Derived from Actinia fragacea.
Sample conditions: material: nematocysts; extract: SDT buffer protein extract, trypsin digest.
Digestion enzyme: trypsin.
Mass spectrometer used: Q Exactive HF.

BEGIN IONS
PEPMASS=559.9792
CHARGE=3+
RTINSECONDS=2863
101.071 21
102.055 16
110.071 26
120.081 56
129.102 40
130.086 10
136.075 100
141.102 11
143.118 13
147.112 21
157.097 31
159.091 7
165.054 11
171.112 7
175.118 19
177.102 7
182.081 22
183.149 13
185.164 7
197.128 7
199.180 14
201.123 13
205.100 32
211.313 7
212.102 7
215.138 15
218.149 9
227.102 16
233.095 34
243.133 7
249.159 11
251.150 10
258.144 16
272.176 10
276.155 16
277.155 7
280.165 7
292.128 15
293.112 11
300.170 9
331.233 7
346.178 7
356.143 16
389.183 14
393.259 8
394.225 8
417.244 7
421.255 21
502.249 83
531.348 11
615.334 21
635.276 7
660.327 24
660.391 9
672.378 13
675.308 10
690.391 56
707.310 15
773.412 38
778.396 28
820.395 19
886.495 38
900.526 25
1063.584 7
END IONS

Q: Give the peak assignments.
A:
- y1+ +K, 147.112
- y2+ +E, 276.155
- y4+ +PE, 502.249
- y5+ +L, 615.334
- y6+ +Y, 778.396
- b2+ +AV, 171.112
- b4+ +LH, 421.255
- b7+ +PTA, 690.391
- b8++ +P, 394.225
- b9+ +L, 900.526
- b10+ +Y, 1063.584
- y1-H2O+, 129.102
- y1-NH3+, 130.086
- y2-H2O+, 258.144
- b7-H2O+, 672.378
- a2+, 143.118
- a4+, 393.259
- internal PEE, 356.143
- E immonium, 102.055
- H immonium, 110.071
- Y immonium, 136.075

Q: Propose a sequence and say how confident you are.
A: AVLHPTAPLYLPEEK (99%)

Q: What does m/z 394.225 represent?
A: Ion: b8++. m/z: 394.225. Corresponds to the first 8 residues (AVLHPTAP), charge 2+.

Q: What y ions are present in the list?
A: y1, y2, y4, y5 and y6.

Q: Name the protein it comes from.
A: Mitochondrial Rho GTPase (LOC116303412, A0A6P8IPL1, Actinia tenebrosa), residues 167 to 181.

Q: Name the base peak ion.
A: The peak at m/z 136.075 is the ion Y immonium, which here means the immonium ion of tyrosine.